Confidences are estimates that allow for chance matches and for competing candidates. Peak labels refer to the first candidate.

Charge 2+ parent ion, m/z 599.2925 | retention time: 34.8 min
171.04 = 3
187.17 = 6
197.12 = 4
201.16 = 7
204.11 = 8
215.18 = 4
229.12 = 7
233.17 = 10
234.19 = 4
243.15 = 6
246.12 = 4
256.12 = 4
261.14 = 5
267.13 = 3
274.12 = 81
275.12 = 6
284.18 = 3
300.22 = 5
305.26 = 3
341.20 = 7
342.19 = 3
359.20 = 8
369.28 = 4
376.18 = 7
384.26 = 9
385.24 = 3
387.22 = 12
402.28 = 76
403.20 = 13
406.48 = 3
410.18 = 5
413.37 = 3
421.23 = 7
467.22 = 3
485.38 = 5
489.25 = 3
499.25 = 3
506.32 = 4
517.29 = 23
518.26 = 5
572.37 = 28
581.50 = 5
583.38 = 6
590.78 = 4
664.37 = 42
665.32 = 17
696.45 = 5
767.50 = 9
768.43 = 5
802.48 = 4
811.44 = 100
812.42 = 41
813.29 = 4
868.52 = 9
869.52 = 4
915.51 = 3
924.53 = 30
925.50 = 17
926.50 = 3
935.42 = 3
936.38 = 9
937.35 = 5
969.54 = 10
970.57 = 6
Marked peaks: y2 (204.11), y3 (305.26), y4 (402.28), y5 (517.29), y6 (664.37), y7 (811.44), y8 (924.53), b3 (274.12), b4 (387.22), y2-NH3 (187.17), y4-H2O (384.26), y5-H2O (499.25), b3-H2O (256.12), b4-H2O (369.28), a3 (246.12), a4 (359.20), a5 (506.32), y4 M+1 (403.20), y5 M+1 (518.26), y6 M+1 (665.32), y7 M+1 (812.42), y8 M+1 (925.50)
First choice: SGEIFFDPTGK 99%
Modifications: none | Backbone bonds with an ion: 7 of 10 | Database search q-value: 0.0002 | Measured neutral mass: 1196.570 Da | Order not shown by the fragments: S1-E3, G10-K11

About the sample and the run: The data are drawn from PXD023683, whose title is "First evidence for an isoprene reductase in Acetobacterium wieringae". Proteolysis was carried out with trypsin. Which instrument and fragmentation? Orbitrap Fusion Lumos and HCD. Fragment tolerance: 0.5 m/z.